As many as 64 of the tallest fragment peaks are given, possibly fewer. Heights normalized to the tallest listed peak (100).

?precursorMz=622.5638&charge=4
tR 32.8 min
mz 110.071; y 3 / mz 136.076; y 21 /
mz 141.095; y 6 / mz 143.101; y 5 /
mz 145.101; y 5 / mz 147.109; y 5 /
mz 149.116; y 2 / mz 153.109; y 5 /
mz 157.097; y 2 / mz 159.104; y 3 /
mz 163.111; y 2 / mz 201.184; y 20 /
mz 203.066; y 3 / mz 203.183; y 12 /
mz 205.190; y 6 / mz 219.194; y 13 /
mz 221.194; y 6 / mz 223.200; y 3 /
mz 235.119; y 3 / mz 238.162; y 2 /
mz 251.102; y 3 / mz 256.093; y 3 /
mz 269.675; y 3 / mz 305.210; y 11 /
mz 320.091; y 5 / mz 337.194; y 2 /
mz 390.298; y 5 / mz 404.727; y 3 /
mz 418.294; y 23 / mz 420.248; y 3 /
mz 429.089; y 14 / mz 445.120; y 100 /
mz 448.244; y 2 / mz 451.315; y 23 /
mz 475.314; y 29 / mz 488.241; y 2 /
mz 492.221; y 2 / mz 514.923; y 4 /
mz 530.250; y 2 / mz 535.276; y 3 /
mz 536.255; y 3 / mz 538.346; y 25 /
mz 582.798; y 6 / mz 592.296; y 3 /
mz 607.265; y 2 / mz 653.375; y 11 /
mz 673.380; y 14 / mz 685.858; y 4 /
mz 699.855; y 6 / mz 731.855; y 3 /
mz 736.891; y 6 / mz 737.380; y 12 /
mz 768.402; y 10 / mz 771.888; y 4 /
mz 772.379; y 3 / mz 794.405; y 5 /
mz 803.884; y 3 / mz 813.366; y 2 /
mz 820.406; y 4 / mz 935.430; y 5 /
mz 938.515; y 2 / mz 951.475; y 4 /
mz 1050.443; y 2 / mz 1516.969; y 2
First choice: [+304.2054]-LGM[+15.9949]DYDGRPHSGLDDSK[+304.2054] - 0.99
Theoretical neutral mass: 2486.2321 Da; Error: -2.4 ppm; Cleavages seen: 12 of 16; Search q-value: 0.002; Observed mass: 2486.226 Da; Residues whose order the peaks leave open: M3-D4, G7-H10
Ion assignments:
y1	451.32
y2	538.35
y2++	269.68
y3	653.38
y4	768.40
y6	938.52
y11++	736.89
y12++	794.41
b1	418.29
b2	475.31
b4	737.38
b10++	731.86
b10+++	488.24
b12++	803.88
b12+++	536.26
y10-NH3++	699.86
b4-CH4SO	673.38
b6-CH4SO	951.48
a1	390.30
internal GM[+15.9949]D	320.09
internal GRPH	448.24
internal YDGR	492.22
imm H	110.07
imm Y	136.08
tag ion	305.21

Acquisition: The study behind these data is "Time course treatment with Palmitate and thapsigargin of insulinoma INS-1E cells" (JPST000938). Origin (species): Rattus rattus. Sample details: material: INS-1E insulinoma cells; strain: INS-1E. Digestion: trypsin. Spectra were acquired by HCD fragmentation; the instrument was LTQ Orbitrap Velos.